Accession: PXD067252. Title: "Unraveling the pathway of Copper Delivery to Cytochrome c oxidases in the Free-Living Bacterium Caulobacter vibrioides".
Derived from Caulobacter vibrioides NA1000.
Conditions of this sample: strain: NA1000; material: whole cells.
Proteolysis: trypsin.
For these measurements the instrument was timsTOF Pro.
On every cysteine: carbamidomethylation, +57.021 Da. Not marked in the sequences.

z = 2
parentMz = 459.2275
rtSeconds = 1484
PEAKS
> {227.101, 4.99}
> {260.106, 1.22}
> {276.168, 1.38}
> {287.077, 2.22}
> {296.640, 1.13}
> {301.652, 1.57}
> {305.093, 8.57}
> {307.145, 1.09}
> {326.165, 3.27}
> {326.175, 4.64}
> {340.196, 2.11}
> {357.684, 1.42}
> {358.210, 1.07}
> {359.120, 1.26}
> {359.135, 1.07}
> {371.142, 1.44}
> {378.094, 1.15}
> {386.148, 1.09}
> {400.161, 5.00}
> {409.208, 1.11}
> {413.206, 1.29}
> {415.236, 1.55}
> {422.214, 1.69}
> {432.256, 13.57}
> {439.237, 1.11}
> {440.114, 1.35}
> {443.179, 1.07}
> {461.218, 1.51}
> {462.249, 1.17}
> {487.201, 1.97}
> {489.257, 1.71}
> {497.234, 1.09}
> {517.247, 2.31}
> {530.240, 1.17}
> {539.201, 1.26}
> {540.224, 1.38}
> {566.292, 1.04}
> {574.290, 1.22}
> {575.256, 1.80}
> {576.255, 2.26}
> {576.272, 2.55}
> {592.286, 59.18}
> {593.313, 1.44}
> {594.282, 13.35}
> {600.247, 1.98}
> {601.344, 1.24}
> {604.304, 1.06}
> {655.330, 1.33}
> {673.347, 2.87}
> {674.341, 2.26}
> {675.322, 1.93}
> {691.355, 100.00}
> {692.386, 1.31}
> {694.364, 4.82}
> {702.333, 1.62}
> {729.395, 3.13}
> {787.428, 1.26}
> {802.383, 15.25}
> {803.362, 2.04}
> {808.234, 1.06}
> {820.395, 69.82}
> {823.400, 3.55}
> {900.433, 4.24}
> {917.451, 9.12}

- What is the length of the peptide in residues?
  8 residues long.

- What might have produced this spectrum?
  PEVCGSLR
Confidence: 98%

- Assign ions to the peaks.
  432.256 (y4) | 592.286 (y5) | 691.355 (y6) | 820.395 (y7) | 227.101 (b2) | 326.175 (b3) | 358.210 (y3-17) | 575.256 (y5-17) | 673.347 (y6-18) | 802.383 (y7-18) | 803.362 (y7-17) | 917.451 (precursor) | 260.106 (internal-VC) | 305.093 (internal-CGS)

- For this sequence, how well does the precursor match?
  Calculation gives m/z 459.2291, hence an error of -3.5 ppm.

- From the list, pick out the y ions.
  y4, y5, y6 and y7.

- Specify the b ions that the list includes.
  b2 and b3.